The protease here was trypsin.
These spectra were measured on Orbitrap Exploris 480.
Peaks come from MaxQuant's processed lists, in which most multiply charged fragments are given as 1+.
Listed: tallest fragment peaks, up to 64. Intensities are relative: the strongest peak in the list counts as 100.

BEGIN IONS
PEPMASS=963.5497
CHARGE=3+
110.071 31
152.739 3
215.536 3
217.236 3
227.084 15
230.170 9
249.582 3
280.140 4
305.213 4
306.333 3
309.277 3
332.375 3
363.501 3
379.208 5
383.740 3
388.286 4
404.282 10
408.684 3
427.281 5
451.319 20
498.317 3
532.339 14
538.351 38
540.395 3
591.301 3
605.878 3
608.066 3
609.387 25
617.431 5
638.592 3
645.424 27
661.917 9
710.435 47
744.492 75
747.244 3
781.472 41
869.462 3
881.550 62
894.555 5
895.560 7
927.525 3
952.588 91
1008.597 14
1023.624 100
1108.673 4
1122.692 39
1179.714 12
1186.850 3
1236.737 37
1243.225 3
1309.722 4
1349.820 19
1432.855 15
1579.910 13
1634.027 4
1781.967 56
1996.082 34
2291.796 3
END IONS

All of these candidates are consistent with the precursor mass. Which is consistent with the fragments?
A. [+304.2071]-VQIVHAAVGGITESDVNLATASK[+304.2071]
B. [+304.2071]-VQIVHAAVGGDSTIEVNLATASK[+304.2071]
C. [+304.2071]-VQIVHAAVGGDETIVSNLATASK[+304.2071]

Option: A; peptide: [+304.2071]-VQIVHAAVGGITESDVNLATASK[+304.2071]. Per candidate, the matched b and y ions number 21 for A, 19 for B and 17 for C.

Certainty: 99%
Assignments:
ion	m/z
y1	451.319
y2	538.351
y3	609.387
y4	710.435
y5	781.472
y6	894.555
y7	1008.597
y10	1309.722
b1	404.282
b2	532.339
b3	645.424
b4	744.492
b5	881.550
b6	952.588
b7	1023.624
b8	1122.692
b9	1179.714
b10	1236.737
b11	1349.820
b13	1579.910
b15	1781.967
b12-H2O	1432.855
a3	617.431
internal-HAA	280.140
internal-VHAA	379.208
immonium H	110.071
intact tag	305.213